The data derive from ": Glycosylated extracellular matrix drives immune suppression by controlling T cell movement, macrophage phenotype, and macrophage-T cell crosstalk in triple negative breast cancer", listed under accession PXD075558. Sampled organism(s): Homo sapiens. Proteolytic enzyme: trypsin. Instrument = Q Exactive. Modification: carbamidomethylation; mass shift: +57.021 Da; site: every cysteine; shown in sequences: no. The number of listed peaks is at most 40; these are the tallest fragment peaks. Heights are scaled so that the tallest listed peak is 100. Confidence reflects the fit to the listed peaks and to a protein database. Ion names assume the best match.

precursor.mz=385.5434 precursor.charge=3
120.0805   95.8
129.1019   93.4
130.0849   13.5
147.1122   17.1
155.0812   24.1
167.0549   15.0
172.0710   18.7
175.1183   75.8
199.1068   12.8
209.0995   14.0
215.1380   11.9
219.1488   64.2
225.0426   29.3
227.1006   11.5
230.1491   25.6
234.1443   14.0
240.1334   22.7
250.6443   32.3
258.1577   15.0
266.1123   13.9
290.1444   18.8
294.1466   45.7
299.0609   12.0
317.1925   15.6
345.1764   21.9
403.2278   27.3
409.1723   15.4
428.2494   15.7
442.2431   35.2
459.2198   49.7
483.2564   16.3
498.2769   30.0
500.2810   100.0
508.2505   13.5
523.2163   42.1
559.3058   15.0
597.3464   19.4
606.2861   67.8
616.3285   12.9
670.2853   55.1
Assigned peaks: 147.1122 (y1 +K); 234.1443 (y2 +S); 559.3058 (y5 +PVE); 616.3285 (y6 +G); 258.1577 (b2 +RT); 442.2431 (b4 +PS); 129.1019 (y1-18); 130.0849 (y1-17); 345.1764 (y3-18); 290.1444 (b6-17(2+))
Top candidate: RTPSPGPVESK
Confidence: probable, 90%
PTMs: none | Elemental formula: C49H83N15O17 | Calculated mass: 1153.6091 Da | Explained intensity: 21% | Bonds covered: 6 of 10 | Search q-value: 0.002 | Taxon: Homo sapiens | Precursor neutral mass: 1153.608 Da